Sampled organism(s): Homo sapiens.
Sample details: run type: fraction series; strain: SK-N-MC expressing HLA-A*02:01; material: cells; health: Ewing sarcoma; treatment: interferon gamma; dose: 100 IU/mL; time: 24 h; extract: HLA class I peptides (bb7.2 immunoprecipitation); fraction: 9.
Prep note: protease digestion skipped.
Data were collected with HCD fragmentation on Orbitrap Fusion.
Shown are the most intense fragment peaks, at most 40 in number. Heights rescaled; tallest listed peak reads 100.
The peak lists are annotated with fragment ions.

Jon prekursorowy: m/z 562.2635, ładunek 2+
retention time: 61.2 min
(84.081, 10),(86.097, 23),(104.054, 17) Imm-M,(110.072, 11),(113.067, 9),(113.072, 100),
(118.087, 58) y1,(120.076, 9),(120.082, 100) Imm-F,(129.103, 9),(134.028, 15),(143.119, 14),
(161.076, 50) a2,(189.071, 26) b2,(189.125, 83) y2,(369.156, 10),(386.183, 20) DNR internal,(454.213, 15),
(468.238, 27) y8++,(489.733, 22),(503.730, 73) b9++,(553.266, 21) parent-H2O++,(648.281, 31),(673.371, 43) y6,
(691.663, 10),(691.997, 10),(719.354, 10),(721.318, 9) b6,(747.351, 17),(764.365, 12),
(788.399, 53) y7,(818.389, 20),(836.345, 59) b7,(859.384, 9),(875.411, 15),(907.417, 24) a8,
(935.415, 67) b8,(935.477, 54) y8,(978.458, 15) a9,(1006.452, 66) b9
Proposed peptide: GMFDNRDVAV
Assignment confidence: 0.99
PTMs: none; Formula: C47H74N14O16S; Explained intensity: 69%; Bonds covered: 7 of 9; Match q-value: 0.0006; Protein: Serine/threonine-protein kinase/endoribonuclease IRE1 (ERN1, O75460); Species: Homo sapiens; Order not fixed by the main ion series: G1-M2, N5-R6